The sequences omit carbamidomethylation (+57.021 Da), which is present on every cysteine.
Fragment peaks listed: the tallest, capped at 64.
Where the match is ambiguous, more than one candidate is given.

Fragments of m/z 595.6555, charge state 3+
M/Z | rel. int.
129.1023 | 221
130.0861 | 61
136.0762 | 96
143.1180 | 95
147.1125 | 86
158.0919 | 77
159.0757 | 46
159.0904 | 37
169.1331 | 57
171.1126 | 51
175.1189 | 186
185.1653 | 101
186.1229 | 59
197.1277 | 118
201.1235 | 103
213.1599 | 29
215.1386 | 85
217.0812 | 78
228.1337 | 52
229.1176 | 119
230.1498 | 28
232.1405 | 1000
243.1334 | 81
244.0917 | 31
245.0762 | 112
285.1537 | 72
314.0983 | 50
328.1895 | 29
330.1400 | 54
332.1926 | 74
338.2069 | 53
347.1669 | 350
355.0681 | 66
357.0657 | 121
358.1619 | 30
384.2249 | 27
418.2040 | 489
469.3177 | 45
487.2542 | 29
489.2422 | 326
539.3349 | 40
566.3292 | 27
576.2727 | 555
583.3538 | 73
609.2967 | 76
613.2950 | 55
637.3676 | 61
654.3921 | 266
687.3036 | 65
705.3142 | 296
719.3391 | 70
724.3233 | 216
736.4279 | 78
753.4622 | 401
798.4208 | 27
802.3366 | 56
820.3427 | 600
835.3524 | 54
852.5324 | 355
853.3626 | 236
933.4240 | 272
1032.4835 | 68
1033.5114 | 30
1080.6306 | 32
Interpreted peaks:
mz,ion
175.1189,y1
232.1405,y2
347.1669,y3
418.2040,y4
489.2422,y5
576.2727,y6
705.3142,y7
820.3427,y8
933.4240,y9
1032.4835,y10
186.1229,b2
469.3177,b5
583.3538,b6
654.3921,b7
753.4622,b8
852.5324,b9
1080.6306,b11
158.0919,y1-NH3
330.1400,y3-NH3
687.3036,y7-H2O
802.3366,y8-H2O
566.3292,b6-NH3
637.3676,b7-NH3
736.4279,b8-NH3
143.1180,int(GL-CO)
159.0757,int(SA)
171.1126,int(GL)
185.1653,int(VI-CO)
201.1235,int(ID-CO)
213.1599,int(VI)
217.0812,int(ES)
228.1337,int(LN)
229.1176,int(ID)
244.0917,int(AN[Deamidated]G)
245.0762,int(DE)
285.1537,int(NAV)
358.1619,int(IDE)
384.2249,int(NAVV)
Sequence: GKGLLNAVVIDESAAN[Deamidated]GR - 98%
Chemical formula: C75H129N23O27
Theoretical neutral mass: 1783.9428 Da
Precursor mass error: +1.0 ppm
Share of listed intensity explained: 76%
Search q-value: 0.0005
Protein's organism: Verticillium dahliae
Neutral mass: 1783.945 Da

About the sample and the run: This one is from Verticillium dahliae JR2. Conditions of this sample: strain: JR2; material: mycelium; medium: simulated xylem medium; time: 2 days; extract: GFP pull-down eluate. Peptides were produced with trypsin as the protease. MS/MS acquired on Q Exactive HF. Charge deconvolution was applied to those fragments whose charge was readable.